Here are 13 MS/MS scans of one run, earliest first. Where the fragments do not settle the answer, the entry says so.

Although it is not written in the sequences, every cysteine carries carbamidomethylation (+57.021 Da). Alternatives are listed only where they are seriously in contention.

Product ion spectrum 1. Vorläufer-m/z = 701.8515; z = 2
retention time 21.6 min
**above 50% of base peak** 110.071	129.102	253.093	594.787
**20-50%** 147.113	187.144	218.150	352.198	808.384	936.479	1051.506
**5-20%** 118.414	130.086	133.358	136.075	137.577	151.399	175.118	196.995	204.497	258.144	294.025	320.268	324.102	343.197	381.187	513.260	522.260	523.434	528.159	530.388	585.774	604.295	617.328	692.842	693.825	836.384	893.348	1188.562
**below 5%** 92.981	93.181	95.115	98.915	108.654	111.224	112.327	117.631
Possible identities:
1. TLHDKGFGGEE[Methyl]AK (75%)
2. TLHDKGFGGE[Methyl]EAK (15%)
Source protein: Elongation factor Tu (tuf, A0A2G9IHV0)
Measured neutral mass: 1401.688 Da
What each peak is, assuming the first:
110.071 H immonium
129.102 y1-H2O
130.086 y1-NH3
147.113 y1
187.144 a2
218.150 y2
253.093 internal HD
343.197 y3-H2O
352.198 b3
381.187 internal HDK
594.787 y11++
604.295 y6
692.842 p-H2O++
808.384 y8
936.479 y9
1051.506 y10
1188.562 y11

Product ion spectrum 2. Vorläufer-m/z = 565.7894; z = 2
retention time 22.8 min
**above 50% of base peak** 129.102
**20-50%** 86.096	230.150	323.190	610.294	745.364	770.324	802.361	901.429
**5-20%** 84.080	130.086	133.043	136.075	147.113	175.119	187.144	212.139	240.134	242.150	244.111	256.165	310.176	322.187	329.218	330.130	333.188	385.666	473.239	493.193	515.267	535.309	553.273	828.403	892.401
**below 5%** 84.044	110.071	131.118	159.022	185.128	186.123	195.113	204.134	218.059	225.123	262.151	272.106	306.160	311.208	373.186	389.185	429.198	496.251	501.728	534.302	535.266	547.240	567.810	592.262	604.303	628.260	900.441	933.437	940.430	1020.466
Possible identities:
1. TKVGE[Methyl]EYYK (45%)
2. TKVGEE[Methyl]YYK (45%)
Measured neutral mass: 1129.564 Da
What each peak is, assuming the first:
84.044 E-H2O immonium
84.080 K-NH3 immonium
129.102 y1-H2O
130.086 y1-NH3
136.075 Y immonium
147.113 y1
212.139 b2-H2O
230.150 b2
310.176 y2
311.208 b3-H2O
329.218 b3
330.130 internal GE[Methyl]E
429.198 internal VGE[Methyl]E
473.239 y3
493.193 internal GE[Methyl]EY
515.267 y8++
802.361 y6
901.429 y7

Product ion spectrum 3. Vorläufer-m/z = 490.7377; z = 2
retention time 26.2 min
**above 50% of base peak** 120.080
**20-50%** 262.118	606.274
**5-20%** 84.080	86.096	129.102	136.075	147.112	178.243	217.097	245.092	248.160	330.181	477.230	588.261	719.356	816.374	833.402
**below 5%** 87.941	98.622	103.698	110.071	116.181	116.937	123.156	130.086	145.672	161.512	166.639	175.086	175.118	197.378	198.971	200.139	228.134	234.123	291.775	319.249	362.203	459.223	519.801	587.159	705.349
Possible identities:
1. FNIEN[Deamidated]NTK (95%)
Measured neutral mass: 979.461 Da
What each peak is:
84.080 K-NH3 immonium
86.096 L/I immonium
120.080 F immonium
129.102 y1-H2O
130.086 y1-NH3
147.112 y1
200.139 internal NI-CO
228.134 internal NI
234.123 a2
245.092 b2-NH3
248.160 y2
262.118 b2
362.203 y3
459.223 y4-H2O
477.230 y4
588.261 y5-H2O
606.274 y5
719.356 y6
816.374 y7-NH3
833.402 y7

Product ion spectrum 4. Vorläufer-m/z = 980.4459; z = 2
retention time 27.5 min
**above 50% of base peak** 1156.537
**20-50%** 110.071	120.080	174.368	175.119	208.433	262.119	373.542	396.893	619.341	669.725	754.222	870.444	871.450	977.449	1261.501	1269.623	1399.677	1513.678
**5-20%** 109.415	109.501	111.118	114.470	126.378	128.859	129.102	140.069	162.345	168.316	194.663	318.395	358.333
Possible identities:
1. FNNADELGNDNHSTE[Methyl]IR (35%)
Measured neutral mass: 1958.877 Da
What each peak is:
110.071 H immonium
120.080 F immonium
175.119 y1
262.119 b2
619.341 y5
870.444 y7
871.450 y7 isotope
1156.537 y10
1269.623 y11
1513.678 y13

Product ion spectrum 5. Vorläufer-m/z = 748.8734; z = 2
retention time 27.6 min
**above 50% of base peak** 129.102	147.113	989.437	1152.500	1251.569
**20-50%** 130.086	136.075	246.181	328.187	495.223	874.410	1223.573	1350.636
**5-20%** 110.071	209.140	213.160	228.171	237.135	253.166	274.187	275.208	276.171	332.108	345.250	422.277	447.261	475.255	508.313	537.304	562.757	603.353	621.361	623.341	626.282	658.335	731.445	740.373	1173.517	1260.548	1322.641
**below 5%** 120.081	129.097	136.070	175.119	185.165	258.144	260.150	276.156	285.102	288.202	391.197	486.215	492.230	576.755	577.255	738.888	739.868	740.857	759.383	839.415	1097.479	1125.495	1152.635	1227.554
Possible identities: unknown
Measured neutral mass: 1495.732 Da

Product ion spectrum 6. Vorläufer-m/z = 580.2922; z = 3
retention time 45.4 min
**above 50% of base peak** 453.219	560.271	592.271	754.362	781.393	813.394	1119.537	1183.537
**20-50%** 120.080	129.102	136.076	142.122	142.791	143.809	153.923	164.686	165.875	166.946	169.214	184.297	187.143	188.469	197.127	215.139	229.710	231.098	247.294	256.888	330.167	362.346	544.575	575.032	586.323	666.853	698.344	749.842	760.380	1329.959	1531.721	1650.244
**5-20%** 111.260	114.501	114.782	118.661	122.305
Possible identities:
1. ITEVIPVDLAVEQM[Oxidation]K with a calcium ion in place of two protons (+37.947 Da) (unlocalised) (25%)
Measured neutral mass: 1737.855 Da
What each peak is:
129.102 y1-H2O
187.143 a2
197.127 b2-H2O
215.139 b2
330.167 internal TEV
560.271 y10-CH4SO++
586.323 y5-CH4SO
592.271 y10++
698.344 y12++
754.362 y13-NH3++
781.393 y14-CH4SO++
813.394 y14++
1119.537 y10-CH4SO
1183.537 y10

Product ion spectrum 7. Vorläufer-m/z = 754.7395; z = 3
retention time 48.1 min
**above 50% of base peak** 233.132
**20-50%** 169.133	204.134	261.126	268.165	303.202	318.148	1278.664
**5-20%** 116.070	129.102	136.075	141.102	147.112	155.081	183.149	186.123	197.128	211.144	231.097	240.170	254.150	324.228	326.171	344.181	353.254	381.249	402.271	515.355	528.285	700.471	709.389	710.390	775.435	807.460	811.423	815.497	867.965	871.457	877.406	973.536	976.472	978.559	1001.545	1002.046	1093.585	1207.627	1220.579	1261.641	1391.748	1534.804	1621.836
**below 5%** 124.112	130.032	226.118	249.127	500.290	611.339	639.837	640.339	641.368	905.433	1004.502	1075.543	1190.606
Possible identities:
1. M[Oxidation]IGPIISE[Methyl]LANDYDGKIVVGK (90%)
Source protein: Thioredoxin (trxA, A0A0H5B082)
Measured neutral mass: 2261.197 Da
What each peak is:
129.102 y1-H2O
136.075 Y immonium
147.112 y1
155.081 internal GP
183.149 internal PI-CO
186.123 y2-H2O
197.128 b2-CH4SO
204.134 y2
211.144 internal PI
231.097 internal SE[Methyl]
233.132 a2
254.150 b3-CH4SO
261.126 b2
268.165 internal IGP
303.202 y3
318.148 b3
324.228 internal PII
326.171 internal ISE[Methyl]-H2O
344.181 internal ISE[Methyl]
381.249 internal IGPI
402.271 y4
500.290 a5
515.355 y5
528.285 b5
639.837 y12++
640.339 y12++ isotope
641.368 b6
700.471 y7
710.390 b7-H2O
807.460 b8-CH4SO
811.423 y15++
815.497 y8
867.965 y16++
871.457 b8
978.559 y9
1001.545 y19++
1002.046 y19++ isotope
1093.585 y10
1190.606 y11-NH3
1207.627 y11
1261.641 y12-NH3
1278.664 y12
1391.748 y13
1534.804 y14
1621.836 y15

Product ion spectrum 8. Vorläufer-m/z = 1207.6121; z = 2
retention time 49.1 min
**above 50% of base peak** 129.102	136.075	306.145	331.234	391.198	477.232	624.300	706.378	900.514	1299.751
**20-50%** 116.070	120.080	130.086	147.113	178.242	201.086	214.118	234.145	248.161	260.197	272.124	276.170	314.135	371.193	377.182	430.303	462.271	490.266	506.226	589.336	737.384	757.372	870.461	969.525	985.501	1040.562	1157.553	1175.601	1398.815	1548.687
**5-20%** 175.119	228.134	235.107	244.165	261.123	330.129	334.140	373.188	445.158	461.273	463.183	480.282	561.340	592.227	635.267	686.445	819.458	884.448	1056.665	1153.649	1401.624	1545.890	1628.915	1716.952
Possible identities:
1. AAYAEESM[Oxidation]FVGADKLEE[Methyl]LVALK (85%)
Measured neutral mass: 2413.210 Da
What each peak is:
120.080 F immonium
129.102 y1-H2O
130.086 y1-NH3
136.075 Y immonium
147.113 y1
228.134 internal VGA
260.197 y2
306.145 b3
330.129 internal AEE
331.234 y3
377.182 b4
430.303 y4
506.226 b5
635.267 b6
686.445 y6
1056.665 y9
1299.751 y12
1398.815 y13
1545.890 y14

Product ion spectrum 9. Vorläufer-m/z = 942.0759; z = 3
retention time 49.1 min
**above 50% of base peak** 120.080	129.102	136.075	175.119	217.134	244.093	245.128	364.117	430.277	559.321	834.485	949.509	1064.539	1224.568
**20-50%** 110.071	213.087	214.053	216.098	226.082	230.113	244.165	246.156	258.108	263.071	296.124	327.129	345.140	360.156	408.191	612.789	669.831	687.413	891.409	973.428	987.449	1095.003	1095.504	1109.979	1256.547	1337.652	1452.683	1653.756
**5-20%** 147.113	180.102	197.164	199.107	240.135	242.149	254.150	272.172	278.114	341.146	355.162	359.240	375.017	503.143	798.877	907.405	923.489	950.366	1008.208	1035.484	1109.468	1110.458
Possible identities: not identified
Measured neutral mass: 2823.206 Da

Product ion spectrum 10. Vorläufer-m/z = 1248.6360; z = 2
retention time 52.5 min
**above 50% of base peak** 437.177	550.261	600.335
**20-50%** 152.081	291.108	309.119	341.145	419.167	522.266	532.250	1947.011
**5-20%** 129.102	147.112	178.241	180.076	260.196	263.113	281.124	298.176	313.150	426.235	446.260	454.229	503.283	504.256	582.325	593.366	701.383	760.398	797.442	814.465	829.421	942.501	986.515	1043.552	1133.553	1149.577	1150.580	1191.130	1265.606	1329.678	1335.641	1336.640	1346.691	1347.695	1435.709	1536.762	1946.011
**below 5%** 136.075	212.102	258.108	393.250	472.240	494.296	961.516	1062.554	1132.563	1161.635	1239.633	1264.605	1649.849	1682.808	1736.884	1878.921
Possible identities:
1. [Carbamyl]-HEQIPLSLTVADYGDLTPGGELK (40%)
Measured neutral mass: 2495.257 Da
What each peak is:
129.102 y1-H2O
136.075 Y immonium
147.112 y1
212.102 internal PGG
260.196 y2
298.176 internal PLS
313.150 internal TPGG
341.145 internal PGGE
446.260 y4
454.229 internal PGGEL
503.283 y5
582.325 y6-H2O
600.335 y6
701.383 y7
797.442 y8-NH3
814.465 y8
961.516 b8
986.515 y10
1062.554 b9
1149.577 y11
1150.580 y11 isotope
1161.635 b10
1239.633 p-H2O++
1264.605 y12
1329.678 b12-H2O
1335.641 y13
1347.695 b12
1682.808 b15
1878.921 b17-H2O
1946.011 y19

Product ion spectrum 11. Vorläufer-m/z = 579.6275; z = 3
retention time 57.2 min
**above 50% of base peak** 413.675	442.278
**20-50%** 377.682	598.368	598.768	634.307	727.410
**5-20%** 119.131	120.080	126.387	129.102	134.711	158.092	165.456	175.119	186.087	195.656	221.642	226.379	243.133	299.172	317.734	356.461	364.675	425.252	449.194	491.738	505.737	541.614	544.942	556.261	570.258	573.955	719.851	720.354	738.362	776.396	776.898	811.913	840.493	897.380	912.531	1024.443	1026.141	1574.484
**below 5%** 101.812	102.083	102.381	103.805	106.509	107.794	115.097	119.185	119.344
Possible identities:
1. NALNLFDALEGVPGIR and a potassium ion in place of a proton (+37.956 Da), position not fixed by the fragments (90%)
Measured neutral mass: 1735.861 Da
What each peak is:
120.080 F immonium
158.092 a2
175.119 y1
186.087 b2
221.642 y4++
299.172 b3
425.252 y4-NH3
442.278 y4
541.614 y15+++
573.955 p-NH3+++
598.368 y6
719.851 y13++
720.354 y13++ isotope
727.410 y7
776.396 y14++
776.898 y14++ isotope
811.913 y15++
840.493 y8
897.380 b8

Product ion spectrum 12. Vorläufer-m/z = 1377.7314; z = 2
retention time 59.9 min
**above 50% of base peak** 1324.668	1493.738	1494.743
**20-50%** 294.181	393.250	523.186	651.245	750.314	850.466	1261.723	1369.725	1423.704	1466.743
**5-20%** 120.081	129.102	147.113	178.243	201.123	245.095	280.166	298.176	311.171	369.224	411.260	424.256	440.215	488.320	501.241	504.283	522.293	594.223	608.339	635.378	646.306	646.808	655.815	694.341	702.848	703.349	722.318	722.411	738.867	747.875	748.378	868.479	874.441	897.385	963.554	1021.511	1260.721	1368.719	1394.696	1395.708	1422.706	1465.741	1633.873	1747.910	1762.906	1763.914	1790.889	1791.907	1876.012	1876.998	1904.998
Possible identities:
1. [Carbamyl]-QSSRPYLFSNSLAPSIIGASLEVFK (25%)
Measured neutral mass: 2753.448 Da
What each peak is:
120.081 F immonium
129.102 y1-H2O
147.113 y1
280.166 internal PSI-H2O
294.181 y2
298.176 internal PSI
393.250 y3
411.260 internal PSII
504.283 y4-H2O
522.293 y4
635.378 y5
703.349 b12-H2O++
722.411 y6
738.867 b13-H2O++
747.875 b13++
748.378 b13++ isotope
850.466 y8
963.554 y9
1260.721 y12
1368.719 p-H2O++
1395.708 a12
1423.704 b12
1466.743 a13
1494.743 b13
1763.914 a16
1791.907 b16
1876.998 a17
1904.998 b17

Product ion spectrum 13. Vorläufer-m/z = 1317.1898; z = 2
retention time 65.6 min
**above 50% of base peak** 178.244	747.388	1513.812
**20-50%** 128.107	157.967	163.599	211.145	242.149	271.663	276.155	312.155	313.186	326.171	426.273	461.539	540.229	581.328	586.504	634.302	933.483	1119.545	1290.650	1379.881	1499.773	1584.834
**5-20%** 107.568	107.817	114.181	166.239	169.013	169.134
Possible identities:
1. AGIAIAEM[Oxidation]YLAPLALADSVLTE[Methyl]NEK (30%)
2. AGIAIAEM[Oxidation]YLAPLALADSVLTENE[Methyl]K (5%)
Measured neutral mass: 2632.365 Da
What each peak is, assuming the first:
211.145 internal PL
242.149 b3
276.155 y2
313.186 b4
426.273 b5
581.328 internal PLALAD
634.302 y5
747.388 y6
933.483 y8
1119.545 y10
1513.812 y14
1584.834 y15

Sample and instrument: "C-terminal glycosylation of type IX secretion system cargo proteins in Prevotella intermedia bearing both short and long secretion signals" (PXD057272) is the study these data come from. Sample species: Prevotella intermedia ATCC 25611 = DSM 20706. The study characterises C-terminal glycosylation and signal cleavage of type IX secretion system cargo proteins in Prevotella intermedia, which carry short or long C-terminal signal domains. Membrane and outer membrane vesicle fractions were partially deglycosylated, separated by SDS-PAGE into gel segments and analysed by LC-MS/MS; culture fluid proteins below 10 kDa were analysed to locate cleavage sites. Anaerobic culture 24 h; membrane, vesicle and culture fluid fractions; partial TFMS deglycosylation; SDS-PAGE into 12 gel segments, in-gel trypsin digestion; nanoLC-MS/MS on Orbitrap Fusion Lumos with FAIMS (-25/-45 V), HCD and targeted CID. The peptides come from proteins digested with trypsin. Instrument = Orbitrap Fusion Lumos.